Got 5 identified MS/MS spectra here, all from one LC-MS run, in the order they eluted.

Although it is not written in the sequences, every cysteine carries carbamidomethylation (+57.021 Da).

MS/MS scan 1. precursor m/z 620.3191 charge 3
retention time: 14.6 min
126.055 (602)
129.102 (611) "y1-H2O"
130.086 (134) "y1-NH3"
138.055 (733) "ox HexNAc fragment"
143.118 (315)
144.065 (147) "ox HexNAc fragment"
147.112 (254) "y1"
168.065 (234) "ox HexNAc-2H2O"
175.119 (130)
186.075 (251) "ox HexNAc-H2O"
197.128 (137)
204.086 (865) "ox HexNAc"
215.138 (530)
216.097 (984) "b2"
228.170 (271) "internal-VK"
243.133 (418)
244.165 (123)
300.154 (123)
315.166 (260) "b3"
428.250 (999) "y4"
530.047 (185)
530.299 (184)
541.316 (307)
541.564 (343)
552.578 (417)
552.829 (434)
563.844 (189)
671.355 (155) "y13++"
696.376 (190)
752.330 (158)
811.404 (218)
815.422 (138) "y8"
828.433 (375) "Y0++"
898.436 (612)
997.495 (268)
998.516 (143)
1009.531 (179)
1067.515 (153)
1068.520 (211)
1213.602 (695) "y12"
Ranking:
- SQVKPDSVTASQPPSK with O-linked sugar of composition HexNAc1 (+203.079 Da); the site is not settled	90%
Measured neutral mass: 1857.935 Da

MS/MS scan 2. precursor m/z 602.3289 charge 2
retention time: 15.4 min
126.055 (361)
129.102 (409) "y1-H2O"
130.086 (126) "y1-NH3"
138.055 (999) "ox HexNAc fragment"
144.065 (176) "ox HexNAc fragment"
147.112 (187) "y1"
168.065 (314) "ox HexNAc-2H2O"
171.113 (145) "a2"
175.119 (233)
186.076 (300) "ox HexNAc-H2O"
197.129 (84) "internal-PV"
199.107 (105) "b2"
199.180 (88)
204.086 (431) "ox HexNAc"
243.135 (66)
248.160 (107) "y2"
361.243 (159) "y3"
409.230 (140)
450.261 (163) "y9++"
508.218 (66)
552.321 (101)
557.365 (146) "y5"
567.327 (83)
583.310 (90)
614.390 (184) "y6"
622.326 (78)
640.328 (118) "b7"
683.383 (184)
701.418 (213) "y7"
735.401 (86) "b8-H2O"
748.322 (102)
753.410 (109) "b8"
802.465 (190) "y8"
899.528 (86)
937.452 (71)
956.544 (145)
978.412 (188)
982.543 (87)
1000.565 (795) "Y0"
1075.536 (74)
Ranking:
- TPTSGPVITK, carrying O-linked sugar of composition HexNAc1 (+203.079 Da) at an undetermined site	90%
Measured neutral mass: 1202.643 Da

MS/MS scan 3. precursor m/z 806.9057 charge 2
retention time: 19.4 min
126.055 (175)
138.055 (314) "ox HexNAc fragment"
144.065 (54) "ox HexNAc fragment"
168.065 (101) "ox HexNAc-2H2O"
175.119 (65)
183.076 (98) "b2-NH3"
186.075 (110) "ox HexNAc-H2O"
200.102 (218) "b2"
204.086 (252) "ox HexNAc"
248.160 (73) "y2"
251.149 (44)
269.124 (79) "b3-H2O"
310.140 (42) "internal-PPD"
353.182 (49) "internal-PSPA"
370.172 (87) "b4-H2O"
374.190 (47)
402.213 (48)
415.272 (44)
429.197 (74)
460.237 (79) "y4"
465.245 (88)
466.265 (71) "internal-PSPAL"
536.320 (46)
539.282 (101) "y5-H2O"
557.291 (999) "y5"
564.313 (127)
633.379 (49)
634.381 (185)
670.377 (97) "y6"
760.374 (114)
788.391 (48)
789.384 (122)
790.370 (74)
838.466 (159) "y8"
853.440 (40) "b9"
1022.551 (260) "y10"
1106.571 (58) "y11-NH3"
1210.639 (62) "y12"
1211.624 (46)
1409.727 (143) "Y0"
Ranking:
- AQSTPSPALPPDTK with O-linked sugar of composition HexNAc1 (+203.079 Da); the site is not settled	90%
Measured neutral mass: 1611.797 Da

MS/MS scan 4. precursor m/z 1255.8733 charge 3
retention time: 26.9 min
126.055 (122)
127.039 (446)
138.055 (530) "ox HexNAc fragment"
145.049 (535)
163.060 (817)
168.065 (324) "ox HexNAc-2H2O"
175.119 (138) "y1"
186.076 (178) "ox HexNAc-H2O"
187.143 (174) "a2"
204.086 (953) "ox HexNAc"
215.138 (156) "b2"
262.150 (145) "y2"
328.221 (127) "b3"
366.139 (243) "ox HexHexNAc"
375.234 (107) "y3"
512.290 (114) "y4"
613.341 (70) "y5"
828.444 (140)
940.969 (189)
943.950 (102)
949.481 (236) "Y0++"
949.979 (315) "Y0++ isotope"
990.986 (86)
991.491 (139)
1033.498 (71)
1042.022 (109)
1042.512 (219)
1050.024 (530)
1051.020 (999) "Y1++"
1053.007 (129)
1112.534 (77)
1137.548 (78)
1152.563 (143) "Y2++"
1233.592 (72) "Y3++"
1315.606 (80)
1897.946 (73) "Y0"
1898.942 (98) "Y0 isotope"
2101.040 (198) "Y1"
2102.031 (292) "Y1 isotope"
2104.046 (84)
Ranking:
- TILVDNNTWNNTHISR, glycosylated (about 1867 Da of glycan, composition uncertain), taking the precursor as the M+1 isotope peak	90%
Measured neutral mass: 3764.598 Da

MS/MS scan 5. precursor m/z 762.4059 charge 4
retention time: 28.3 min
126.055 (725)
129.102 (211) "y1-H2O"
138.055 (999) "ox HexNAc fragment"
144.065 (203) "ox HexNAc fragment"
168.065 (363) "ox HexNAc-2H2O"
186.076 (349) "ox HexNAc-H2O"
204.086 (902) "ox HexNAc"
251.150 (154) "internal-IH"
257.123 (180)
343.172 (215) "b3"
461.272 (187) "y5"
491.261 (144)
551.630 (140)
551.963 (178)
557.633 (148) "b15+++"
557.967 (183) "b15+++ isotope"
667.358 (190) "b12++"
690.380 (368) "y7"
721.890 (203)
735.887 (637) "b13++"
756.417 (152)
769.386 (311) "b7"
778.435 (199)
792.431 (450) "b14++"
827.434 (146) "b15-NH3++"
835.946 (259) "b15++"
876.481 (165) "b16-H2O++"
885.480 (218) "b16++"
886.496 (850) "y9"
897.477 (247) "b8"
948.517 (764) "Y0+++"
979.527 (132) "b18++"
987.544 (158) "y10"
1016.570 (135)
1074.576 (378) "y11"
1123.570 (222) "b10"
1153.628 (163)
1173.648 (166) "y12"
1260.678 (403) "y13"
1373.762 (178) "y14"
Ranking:
- ADRPSLEKPEPIHLSVSTPVTQGGTVK, carrying O-linked sugar of composition HexNAc1 (+203.079 Da) at an undetermined site	90%
Measured neutral mass: 3045.594 Da

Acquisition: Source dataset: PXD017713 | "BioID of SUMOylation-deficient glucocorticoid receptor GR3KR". Taxon: Homo sapiens. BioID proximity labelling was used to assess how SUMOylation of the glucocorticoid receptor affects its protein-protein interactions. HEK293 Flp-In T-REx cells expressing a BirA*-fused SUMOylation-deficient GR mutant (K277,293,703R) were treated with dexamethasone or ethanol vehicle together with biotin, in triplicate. Sample conditions: strain: Flp-In 293 T-REx; material: cells; genotype: BirA*-GR3KR SUMOylation-deficient glucocorticoid receptor (K277,293,703R), tetracycline-inducible; treatment: dexamethasone; time: 6 h; extract: Strep-Tactin biotin pull-down. Cleaved with trypsin. The mass spectrometer used was LTQ Orbitrap Elite, with HCD as the fragmentation method.